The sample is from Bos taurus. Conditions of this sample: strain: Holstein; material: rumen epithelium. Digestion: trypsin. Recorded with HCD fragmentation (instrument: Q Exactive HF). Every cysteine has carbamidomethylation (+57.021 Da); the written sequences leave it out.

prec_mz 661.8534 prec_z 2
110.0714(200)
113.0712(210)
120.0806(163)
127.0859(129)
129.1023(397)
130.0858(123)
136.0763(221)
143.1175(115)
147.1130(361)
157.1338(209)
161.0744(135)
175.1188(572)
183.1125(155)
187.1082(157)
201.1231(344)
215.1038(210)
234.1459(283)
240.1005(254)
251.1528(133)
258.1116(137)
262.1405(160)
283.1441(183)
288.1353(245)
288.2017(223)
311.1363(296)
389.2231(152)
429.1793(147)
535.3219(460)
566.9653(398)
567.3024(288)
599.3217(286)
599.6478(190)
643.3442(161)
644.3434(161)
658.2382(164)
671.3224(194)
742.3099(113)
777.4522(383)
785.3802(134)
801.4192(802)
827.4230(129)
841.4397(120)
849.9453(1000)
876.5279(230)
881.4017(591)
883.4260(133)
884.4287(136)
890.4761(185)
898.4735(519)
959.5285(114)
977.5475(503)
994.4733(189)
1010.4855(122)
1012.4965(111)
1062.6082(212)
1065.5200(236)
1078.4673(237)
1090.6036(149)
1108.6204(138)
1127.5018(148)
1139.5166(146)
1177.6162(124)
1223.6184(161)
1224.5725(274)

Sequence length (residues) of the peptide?
Peptide length = 11 residues.

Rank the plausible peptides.
VDMTVIEPYKK, probability 99%

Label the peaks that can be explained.
977.5475	y8
535.3219	y4
129.1023	y1-H2O
777.4522	y6
147.1130	y1
876.5279	y7
136.0763	Y immonium
215.1038	b2
1223.6184	y10
187.1082	a2
389.2231	y6++
1090.6036	y9-H2O
429.1793	b4-H2O
1108.6204	y9
130.0858	y1-NH3

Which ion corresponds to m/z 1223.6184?
The signal at m/z 1223.6184 is annotated y10: the last 10 residues (DMTVIEPYKK), charge 1+.

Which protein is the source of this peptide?
Bcl-2/adenovirus E1B 19 kDa-interacting protein 2-like protein (BNIPL, Q17QP4), residues 189 to 199.